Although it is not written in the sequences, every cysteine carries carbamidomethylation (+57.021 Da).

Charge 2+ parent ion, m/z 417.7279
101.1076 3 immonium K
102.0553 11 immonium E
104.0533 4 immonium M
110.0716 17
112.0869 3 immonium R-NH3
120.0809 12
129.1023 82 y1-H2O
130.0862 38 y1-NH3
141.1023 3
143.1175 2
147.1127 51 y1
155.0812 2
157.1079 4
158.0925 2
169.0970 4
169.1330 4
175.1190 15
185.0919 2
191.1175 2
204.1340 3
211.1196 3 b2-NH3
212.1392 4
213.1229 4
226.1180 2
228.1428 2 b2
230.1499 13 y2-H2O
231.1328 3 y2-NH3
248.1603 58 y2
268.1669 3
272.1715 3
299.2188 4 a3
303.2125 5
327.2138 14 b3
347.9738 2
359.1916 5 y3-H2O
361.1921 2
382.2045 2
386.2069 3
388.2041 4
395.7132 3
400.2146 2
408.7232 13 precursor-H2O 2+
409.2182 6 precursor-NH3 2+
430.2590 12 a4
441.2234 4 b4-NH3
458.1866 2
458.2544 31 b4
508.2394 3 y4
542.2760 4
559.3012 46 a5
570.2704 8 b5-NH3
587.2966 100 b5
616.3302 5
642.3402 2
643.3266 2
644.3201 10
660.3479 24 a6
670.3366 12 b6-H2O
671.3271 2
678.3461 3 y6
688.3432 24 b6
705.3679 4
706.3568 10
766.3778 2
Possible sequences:
1) RAVMETK	near certain, 99%
Molecular formula: C34H63N11O11S
Precursor error: -2.0 ppm
Intensity explained: 79%
Bonds covered: 6 of 6
Protein's organism: Mus musculus
Precursor neutral mass: 833.441 Da

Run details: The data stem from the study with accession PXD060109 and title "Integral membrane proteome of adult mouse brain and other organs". Species of origin: Mus musculus. Digest: trypsin.